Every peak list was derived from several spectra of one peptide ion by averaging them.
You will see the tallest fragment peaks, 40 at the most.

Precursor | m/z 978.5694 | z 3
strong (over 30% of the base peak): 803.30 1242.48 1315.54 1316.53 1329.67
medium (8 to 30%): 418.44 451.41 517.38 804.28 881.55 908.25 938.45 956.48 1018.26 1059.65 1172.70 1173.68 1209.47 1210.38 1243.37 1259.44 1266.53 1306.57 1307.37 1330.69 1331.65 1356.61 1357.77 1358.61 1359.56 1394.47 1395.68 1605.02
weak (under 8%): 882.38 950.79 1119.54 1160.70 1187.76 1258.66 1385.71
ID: [+304.2054]-LVWEQVLK[+304.2054]PLYGMTTDK[+304.2054], very high
Modified residues: an iTRAQ 8-plex tag on the N-terminus, an iTRAQ 8-plex tag on K8 and an iTRAQ 8-plex tag on K17
Chemical formula: C115[13C]21H221N30[15N]3O35S
Calculated monoisotopic mass: 2932.6864 Da
Explained intensity: 55%
Residues whose order the peaks leave open: W3-V6, P9-L10, M13-D16
Matched peaks:
418.44: b1
451.41: y1
517.38: b2
803.30: b8^2+
881.55: y10^2+
908.25: b10^2+
938.45: y6-18 or y11^2+
956.48: y6
1018.26: b12^2+
1059.65: b6
1119.54: y7
1172.70: b7
1173.68: b7 isotope
1209.47: y15^2+
1242.48: b16^2+
1258.66: y16^2+
1329.67: y9
1330.69: y9 isotope
1605.02: b8

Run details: Sample: Arabidopsis thaliana. Acquired with CID fragmentation. Expect fragment mass errors of up to 0.5 m/z.